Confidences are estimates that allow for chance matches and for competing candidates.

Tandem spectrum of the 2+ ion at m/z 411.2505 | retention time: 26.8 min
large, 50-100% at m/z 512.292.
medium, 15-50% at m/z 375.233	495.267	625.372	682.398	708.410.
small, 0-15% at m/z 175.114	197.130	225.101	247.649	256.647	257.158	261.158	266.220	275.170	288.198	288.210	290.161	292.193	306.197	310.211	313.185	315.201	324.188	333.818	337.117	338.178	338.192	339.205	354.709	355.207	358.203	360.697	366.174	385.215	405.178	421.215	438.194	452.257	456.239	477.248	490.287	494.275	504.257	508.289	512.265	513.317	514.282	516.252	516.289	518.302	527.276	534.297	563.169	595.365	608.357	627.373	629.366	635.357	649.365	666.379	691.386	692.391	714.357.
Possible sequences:
1. VPLHSLR 0.90
Calculated monoisotopic mass: 820.4919 Da | Intensity explained: 60% | Bonds covered: 5 of 6 | Order not shown by the fragments: V1-P2
What each peak is: 175.114 y1, 288.198 y2, 375.233 y3, 512.292 y4, 256.647 y4^2+, 625.372 y5, 313.185 y5^2+, 197.130 b2, 310.211 b3, 534.297 b5, 358.203 y3-NH3, 494.275 y4-H2O, 495.267 y4-NH3, 247.649 y4-H2O^2+, 608.357 y5-NH3, 516.289 b5-H2O, 629.366 b6-H2O, 338.178 int(LHS)

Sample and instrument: Material from Homo sapiens was analysed. Experimental condition: material: esophagogastric junction tissue. Digestion: trypsin. Instrument | autoflex.